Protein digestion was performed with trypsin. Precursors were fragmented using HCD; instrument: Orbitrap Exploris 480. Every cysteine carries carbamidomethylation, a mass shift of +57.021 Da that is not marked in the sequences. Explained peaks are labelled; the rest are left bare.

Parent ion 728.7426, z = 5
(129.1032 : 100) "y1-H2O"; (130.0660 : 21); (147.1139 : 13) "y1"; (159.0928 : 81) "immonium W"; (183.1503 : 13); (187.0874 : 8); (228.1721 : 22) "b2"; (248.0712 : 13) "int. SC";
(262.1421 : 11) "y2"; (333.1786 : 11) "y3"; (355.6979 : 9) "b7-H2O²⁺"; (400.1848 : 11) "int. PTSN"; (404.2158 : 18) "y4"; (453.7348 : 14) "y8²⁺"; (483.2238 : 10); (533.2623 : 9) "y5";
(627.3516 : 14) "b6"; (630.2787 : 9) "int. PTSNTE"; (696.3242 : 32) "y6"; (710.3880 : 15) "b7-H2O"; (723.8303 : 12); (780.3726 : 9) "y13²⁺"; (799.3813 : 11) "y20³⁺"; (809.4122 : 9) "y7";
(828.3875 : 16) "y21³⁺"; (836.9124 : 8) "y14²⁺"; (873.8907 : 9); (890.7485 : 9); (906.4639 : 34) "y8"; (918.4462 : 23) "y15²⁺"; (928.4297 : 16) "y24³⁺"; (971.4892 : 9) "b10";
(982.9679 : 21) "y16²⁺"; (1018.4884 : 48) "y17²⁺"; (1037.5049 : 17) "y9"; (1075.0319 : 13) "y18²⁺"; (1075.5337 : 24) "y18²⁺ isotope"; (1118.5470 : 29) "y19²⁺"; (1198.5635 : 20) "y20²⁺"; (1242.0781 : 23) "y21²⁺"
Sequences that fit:
1. KVPTSNTEGGWSCSLAEYIRHNDMPIYEAADK - 99%
PTMs: only the fixed ones; Molecular formula: C157H239N43O53S2; Theoretical neutral mass: 3638.6770 Da; Precursor error: -0.1 ppm; Explained intensity: 90%; Residues whose order the peaks leave open: K1-V2, P3-N6, T7-E8, R20-D23